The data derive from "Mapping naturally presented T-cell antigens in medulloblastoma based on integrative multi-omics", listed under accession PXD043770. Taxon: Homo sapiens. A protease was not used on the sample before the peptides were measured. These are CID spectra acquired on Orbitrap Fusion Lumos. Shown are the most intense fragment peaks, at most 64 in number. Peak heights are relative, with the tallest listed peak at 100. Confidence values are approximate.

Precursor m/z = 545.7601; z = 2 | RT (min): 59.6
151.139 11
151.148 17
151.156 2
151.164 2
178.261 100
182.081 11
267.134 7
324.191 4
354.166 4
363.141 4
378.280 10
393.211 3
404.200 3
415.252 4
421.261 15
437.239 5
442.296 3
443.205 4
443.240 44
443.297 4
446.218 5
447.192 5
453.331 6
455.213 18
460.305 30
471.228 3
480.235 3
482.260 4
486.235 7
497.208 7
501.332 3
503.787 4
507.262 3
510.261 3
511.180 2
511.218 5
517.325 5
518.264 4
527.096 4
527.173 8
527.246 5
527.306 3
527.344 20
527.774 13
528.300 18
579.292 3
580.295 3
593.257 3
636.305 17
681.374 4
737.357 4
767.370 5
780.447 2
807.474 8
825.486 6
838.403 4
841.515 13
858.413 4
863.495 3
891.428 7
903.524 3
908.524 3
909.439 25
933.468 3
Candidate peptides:
#1 FLM(+15.99)VETTAY	near certain, 99%
PTMs: oxidation on M3 | Chemical formula: C50H75N9O16S | Matched intensity: 16% | Bonds covered: 5 of 8 | Protein's organism: Homo sapiens
Peak annotations: y1+ 182.081 | y3+ 354.166 | y4+ 455.213 | b4+ 507.262 | b5+ 636.305 | b6+ 737.357 | b7+ 838.403 | b8+ 909.439 | b8-H2O+ 891.428